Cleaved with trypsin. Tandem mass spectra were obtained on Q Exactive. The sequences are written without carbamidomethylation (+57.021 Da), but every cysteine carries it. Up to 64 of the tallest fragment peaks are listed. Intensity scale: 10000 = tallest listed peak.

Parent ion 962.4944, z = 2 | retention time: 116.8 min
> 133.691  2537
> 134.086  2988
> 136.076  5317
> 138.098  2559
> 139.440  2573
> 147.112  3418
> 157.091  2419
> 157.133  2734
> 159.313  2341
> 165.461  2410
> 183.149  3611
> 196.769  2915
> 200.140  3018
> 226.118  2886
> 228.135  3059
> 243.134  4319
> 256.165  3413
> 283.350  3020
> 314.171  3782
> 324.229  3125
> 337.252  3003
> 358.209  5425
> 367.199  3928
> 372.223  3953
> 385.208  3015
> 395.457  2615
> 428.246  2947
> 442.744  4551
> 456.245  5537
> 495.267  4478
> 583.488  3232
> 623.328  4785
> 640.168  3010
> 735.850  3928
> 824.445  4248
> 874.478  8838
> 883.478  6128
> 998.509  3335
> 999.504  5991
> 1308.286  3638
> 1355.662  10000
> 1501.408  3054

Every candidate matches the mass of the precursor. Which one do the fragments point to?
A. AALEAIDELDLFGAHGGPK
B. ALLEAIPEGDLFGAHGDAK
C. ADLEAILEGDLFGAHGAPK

Select A (AALEAIDELDLFGAHGGPK). Compare the matched b and y ions: 10 for A, 1 for B and 2 for C.

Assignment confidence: very high
Assigned peaks: y13 at 1355.662 | y9 at 883.478 | b5 at 456.245 | y4 at 358.209 | y7 at 623.328 | y5 at 495.267 | b4-H2O at 367.199 | int ALE at 314.171 | y1 at 147.112 | b3 at 256.165 | y10 at 998.509 | b4 at 385.208